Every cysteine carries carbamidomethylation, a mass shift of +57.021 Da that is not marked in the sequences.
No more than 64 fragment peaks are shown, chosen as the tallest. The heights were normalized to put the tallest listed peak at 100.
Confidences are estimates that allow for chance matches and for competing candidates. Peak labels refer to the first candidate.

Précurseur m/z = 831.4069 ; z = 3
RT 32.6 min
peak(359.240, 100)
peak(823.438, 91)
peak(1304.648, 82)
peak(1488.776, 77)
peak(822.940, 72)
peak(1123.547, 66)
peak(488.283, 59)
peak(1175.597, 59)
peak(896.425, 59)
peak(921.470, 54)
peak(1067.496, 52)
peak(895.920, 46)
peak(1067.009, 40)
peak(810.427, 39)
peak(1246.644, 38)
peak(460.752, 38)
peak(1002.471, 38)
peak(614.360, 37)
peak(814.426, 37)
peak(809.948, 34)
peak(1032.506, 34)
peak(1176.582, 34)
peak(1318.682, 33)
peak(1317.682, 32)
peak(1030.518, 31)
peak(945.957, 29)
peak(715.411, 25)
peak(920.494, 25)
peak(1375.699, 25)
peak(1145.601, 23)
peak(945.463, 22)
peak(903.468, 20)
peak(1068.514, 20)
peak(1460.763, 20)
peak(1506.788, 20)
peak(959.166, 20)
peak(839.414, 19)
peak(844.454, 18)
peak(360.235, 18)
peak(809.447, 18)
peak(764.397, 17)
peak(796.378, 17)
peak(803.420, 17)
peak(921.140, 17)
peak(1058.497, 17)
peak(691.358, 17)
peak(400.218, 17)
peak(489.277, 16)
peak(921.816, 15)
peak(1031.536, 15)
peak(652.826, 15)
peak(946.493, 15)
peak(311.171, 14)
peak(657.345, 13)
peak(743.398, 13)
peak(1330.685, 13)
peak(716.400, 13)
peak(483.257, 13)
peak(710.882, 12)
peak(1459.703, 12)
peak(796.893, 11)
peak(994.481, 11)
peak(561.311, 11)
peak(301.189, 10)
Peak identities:
614.360	y6
715.411	y7
844.454	y8
1030.518	y9
1330.685	y12
1459.703	y13
895.920	y16²⁺
945.463	y17²⁺
1002.471	y18²⁺
1067.009	y19²⁺
1123.547	y20²⁺
360.235	b3
489.277	b4
1058.497	y19-NH3²⁺
896.425	y16²⁺ isotope
945.957	y17²⁺ isotope
Best candidate: VFLENVEAMEDGKWETPLASAR
ID confidence: 0.99
Modified residues: none
Calculated mass: 2491.2053 Da
Error: -2.6 ppm
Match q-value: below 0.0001
Organism: Myxococcus xanthus
Neutral mass: 2491.199 Da

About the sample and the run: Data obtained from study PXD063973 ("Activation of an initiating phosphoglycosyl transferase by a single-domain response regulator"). Species: Myxococcus xanthus DK 1622. Experimental condition: strain: DK1622 background; material: cells. Proteolysis was carried out with trypsin. Acquired on Orbitrap Exploris 480 with HCD.